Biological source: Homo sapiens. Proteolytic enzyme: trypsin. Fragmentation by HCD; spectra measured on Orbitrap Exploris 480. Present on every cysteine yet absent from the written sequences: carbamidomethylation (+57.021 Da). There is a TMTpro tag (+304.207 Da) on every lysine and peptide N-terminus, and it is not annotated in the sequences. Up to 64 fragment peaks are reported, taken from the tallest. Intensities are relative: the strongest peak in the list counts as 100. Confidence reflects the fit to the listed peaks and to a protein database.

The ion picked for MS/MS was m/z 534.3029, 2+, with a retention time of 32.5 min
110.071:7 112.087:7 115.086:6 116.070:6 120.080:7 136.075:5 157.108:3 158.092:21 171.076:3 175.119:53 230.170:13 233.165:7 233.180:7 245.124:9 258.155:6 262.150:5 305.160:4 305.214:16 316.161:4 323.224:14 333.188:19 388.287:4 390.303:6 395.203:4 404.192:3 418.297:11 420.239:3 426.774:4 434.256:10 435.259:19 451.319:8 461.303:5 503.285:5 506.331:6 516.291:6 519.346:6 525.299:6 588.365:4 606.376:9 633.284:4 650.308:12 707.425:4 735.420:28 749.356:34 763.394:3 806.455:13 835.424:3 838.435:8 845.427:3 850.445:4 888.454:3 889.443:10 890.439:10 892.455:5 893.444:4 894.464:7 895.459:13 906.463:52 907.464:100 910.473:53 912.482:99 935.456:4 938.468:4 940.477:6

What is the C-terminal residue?
Arginine (R).

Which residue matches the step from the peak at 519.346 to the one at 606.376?
Gap of 87.030 observed, consistent with residue mass 87.032 for serine (S).

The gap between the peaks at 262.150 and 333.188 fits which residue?
The step is 71.038; alanine (A) has residue mass 71.037 and matches it.

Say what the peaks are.
immonium R-NH3 (112.087); y1-H2O (157.108); y1-NH3 (158.092); y1 (175.119); y2-NH3 (245.124); y2 (262.150); whole tag (305.214); y3-NH3 (316.161); y3 (333.188); a1 (390.303); b1 (418.297); b2 (519.346); precursor-H2O²⁺ (525.299); b3-H2O (588.365); b3 (606.376); y6-NH3 (633.284); y6 (650.308); a4 (707.425); b4 (735.420); b5 (806.455)

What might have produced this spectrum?
LTSEASR
Confidence in the match: 99%

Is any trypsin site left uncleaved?
It has none.

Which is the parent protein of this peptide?
Scavenger receptor cysteine-rich type 1 protein M130 (CD163, Q86VB7), residues 826 to 832.

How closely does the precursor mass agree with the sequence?
Theoretical m/z = 534.3044, thus error = -2.9 ppm.